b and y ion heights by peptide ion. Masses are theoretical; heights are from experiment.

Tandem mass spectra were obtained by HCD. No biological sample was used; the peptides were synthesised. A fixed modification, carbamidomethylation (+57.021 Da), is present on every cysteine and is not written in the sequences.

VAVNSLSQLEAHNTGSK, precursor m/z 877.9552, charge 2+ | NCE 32
147.113 <44> (y1)
171.113 <421> (b2)
234.145 <42> (y2)
270.181 <128> (b3)
291.166 <128> (y3)
384.224 <55> (b4)
392.214 <130> (y4)
471.256 <92> (b5)
506.257 <266> (y5)
584.340 <41> (b6)
586.289 <73> (y11++)
642.831 <73> (y12++)
643.316 <377> (y6)
686.347 <86> (y13++)
714.353 <352> (y7)
743.368 <256> (y14++)
792.902 <218> (y15++)
799.431 <30> (b8)
828.421 <84> (y16++)
843.396 <394> (y8)
912.515 <32> (b9)
956.480 <420> (y9)
1084.538 <248> (y10)
1171.570 <999> (y11)
1249.654 <27> (b12)
1284.654 <309> (y12)
1363.696 <35> (b13)
1371.686 <270> (y13)
1485.729 <239> (y14)
1584.798 <38> (y15)

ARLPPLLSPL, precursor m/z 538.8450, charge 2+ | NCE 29
132.102 <6> (y1)
228.146 <12> (b2)
229.155 <999> (y2)
268.171 <13> (b5++)
316.187 <189> (y3)
324.713 <11> (b6++)
341.230 <23> (b3)
381.255 <34> (b7++)
424.771 <35> (b8++)
429.271 <3> (y4)
438.282 <7> (b4)
473.298 <13> (b9++)
535.335 <1> (b5)
639.408 <4> (y6)
648.419 <90> (b6)
736.460 <10> (y7)
761.503 <187> (b7)
848.535 <482> (b8)
849.544 <187> (y8)

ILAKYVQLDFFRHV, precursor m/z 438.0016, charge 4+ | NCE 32
118.086 <170> (y1)
227.175 <139> (b2)
255.145 <193> (y2)
279.661 <38> (y4++)
353.195 <369> (y5++)
410.709 <143> (y6++)
411.246 <222> (y3)
467.251 <146> (y7++)
484.598 <108> (y11+++)
508.277 <44> (y12+++)
531.280 <225> (y8++)
545.972 <86> (y13+++)
558.315 <510> (y4)
580.814 <216> (y9++)
589.371 <31> (b5)
662.346 <483> (y10++)
705.383 <819> (y5)
726.393 <237> (y11++)
761.912 <172> (y12++)
818.454 <82> (y13++)
820.410 <999> (y6)
933.494 <551> (y7)
1061.553 <445> (y8)
1160.621 <108> (y9)
1323.684 <65> (y10)

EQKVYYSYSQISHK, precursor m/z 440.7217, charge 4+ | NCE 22
147.113 <26> (y1)
284.172 <34> (y2)
288.152 <9> (y7+++)
317.163 <54> (y8+++)
350.193 <112> (y6++)
371.204 <153> (y3)
371.517 <131> (y9+++)
425.872 <86> (y10+++)
431.725 <406> (y7++)
475.241 <999> (y8++)
484.288 <126> (y4)
501.593 <69> (y12+++)
531.251 <35> (b8++)
556.772 <779> (y9++)
612.346 <60> (y5)
638.304 <151> (y10++)
638.796 <109> (b10++)
648.335 <26> (b5)
699.378 <226> (y6)
862.442 <70> (y7)
949.474 <57> (y8)

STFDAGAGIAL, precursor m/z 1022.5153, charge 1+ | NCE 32
189.087 <303> (b2)
203.139 <233> (y2)
451.182 <488> (b4)
522.219 <225> (b5)
579.241 <314> (b6)
650.278 <326> (b7)
707.299 <999> (b8)
820.384 <211> (b9)

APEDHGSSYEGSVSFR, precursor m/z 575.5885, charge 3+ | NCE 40
169.097 <315> (b2)
175.119 <703> (y1)
254.648 <33> (y4++)
298.140 <63> (b3)
322.187 <134> (y2)
409.219 <616> (y3)
413.167 <101> (b4)
508.288 <342> (y4)
550.226 <65> (b5)
595.320 <307> (y5)
607.247 <47> (b6)
652.341 <999> (y6)
694.279 <48> (b7)
781.384 <342> (y7)
1175.533 <61> (y11)

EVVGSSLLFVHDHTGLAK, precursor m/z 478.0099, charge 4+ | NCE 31
147.113 <310> (y1)
218.150 <136> (y2)
229.118 <199> (b2)
385.208 <67> (b4)
413.228 <67> (y11+++)
439.728 <454> (y8++)
489.262 <358> (y9++)
508.944 <78> (y14+++)
562.796 <999> (y10++)
619.338 <907> (y11++)
626.362 <177> (y6)
675.880 <337> (y12++)
719.396 <375> (y13++)
741.389 <178> (y7)
762.912 <130> (y14++)
791.423 <375> (y15++)
878.448 <249> (y8)
1124.585 <121> (y10)

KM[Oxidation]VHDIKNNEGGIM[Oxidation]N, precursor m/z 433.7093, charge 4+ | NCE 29
133.061 <769> (y1)
256.636 <24> (b4++)
276.138 <14> (b2)
280.096 <70> (y2)
314.150 <41> (b5++)
366.190 <9> (b9+++)
370.692 <21> (b6++)
375.206 <36> (b3)
409.205 <143> (b10+++)
428.212 <26> (b11+++)
434.739 <18> (b7++)
447.219 <176> (b12+++)
484.914 <36> (b13+++)
491.761 <28> (b8++)
512.265 <49> (b4)
533.925 <11> (b14+++)
548.782 <31> (b9++)
613.303 <39> (b10++)
627.292 <69> (b5)
641.814 <39> (b11++)
670.325 <999> (b12++)
726.867 <263> (b13++)
740.376 <84> (b6)
868.471 <10> (b7)
982.514 <9> (b8)

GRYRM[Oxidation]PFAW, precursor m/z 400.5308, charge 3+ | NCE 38
205.097 <999> (y1)
214.130 <216> (b2)
267.151 <702> (b4++)
276.134 <94> (y2)
340.668 <376> (b5++)
377.193 <67> (b3)
389.195 <187> (b6++)
462.729 <174> (b7++)
498.248 <38> (b8++)
533.294 <57> (b4)

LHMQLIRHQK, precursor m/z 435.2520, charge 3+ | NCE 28
147.113 <59> (y1)
251.150 <409> (b2)
275.171 <24> (y2)
341.211 <10> (y5++)
382.191 <41> (b3)
397.753 <25> (y6++)
412.230 <26> (y3)
446.763 <33> (b7++)
461.783 <74> (y7++)
510.249 <35> (b4)
515.292 <63> (b8++)
527.303 <999> (y8++)
568.331 <42> (y4)
579.322 <35> (b9++)
595.832 <382> (y9++)
623.333 <29> (b5)
681.415 <46> (y5)
794.500 <94> (y6)
892.519 <29> (b7)
922.558 <49> (y7)

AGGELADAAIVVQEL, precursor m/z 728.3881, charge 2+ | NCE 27
129.066 <27> (b2)
132.102 <405> (y1)
186.087 <20> (b3)
261.145 <417> (y2)
315.130 <187> (b4)
389.203 <696> (y3)
428.214 <251> (b5)
488.271 <343> (y4)
499.251 <252> (b6)
587.340 <305> (y5)
614.278 <249> (b7)
685.315 <400> (b8)
700.424 <174> (y6)
756.352 <849> (b9)
771.461 <43> (y7)
869.436 <939> (b10)
968.505 <999> (b11)
1028.562 <21> (y10)
1067.573 <333> (b12)
1141.646 <15> (y11)
1195.632 <100> (b13)
1324.674 <36> (b14)